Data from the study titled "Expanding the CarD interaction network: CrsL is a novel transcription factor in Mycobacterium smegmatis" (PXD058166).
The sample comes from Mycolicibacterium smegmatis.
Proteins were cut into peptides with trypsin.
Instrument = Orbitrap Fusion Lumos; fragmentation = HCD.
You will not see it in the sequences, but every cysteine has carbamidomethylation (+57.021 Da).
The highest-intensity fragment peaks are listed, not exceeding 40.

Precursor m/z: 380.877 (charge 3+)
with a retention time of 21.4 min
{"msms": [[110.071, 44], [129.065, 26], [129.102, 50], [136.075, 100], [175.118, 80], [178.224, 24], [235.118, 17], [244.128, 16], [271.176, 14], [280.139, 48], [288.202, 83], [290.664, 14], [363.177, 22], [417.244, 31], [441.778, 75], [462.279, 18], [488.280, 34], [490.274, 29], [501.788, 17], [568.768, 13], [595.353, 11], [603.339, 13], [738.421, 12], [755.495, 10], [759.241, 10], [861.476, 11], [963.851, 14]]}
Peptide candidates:
* AAHPLYAEIR: 0.99
Chemical formula: C52H81N15O14 | Calculated mass: 1139.6087 Da | Intensity explained: 61% | Taxon: Mycolicibacterium smegmatis | Observed mass: 1139.609 Da | Order not fixed by the main ion series: A1-H3, P4-L5
Peak assignments: imm H at 110.07, imm Y at 136.08, y1 at 175.12, int. HP at 235.12, y2-NH3 at 271.18, b3 at 280.14, y2 at 288.20, y3 at 417.24, a5 at 462.28, y4 at 488.28, b5 at 490.27, y7 at 861.48